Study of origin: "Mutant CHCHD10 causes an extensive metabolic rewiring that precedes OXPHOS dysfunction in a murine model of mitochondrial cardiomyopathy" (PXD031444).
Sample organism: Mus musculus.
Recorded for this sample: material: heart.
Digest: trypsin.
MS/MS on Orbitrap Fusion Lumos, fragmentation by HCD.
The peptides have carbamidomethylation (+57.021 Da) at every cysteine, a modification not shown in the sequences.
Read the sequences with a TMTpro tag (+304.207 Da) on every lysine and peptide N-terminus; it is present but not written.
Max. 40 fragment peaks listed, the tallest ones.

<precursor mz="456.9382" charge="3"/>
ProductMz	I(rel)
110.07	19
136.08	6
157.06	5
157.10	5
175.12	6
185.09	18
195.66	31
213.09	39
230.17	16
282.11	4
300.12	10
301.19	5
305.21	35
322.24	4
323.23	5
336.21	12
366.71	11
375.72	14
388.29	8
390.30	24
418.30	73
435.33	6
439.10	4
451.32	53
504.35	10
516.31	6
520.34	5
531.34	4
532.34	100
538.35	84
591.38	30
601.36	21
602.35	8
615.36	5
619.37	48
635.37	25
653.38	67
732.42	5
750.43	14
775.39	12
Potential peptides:
1. INSPN(+0.98)SK (confidence 0.99)
Elemental formula: C47[13C]14H103N11[15N]4O19; Precursor mass error: +1.6 ppm; Matched intensity: 82%; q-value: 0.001; Protein: Trifunctional enzyme subunit alpha, mitochondrial (Hadha, Q8BMS1); Organism: Mus musculus; Residues the ladder does not order: none
Annotation:
- 157.10: internal SP-28
- 185.09: internal SP
- 213.09: internal PN(+0.98)
- 282.11: internal SPN(+0.98)-18
- 300.12: internal SPN(+0.98)
- 305.21: intact tag
- 366.71: y4-18^2+
- 375.72: y4^2+
- 390.30: a1
- 418.30: b1
- 451.32: y1
- 504.35: a2
- 520.34: y2-18
- 532.34: b2
- 538.35: y2
- 591.38: a3
- 601.36: b3-18
- 602.35: b3-17
- 619.37: b3
- 635.37: y3-18
- 653.38: y3
- 732.42: y4-18
- 750.43: y4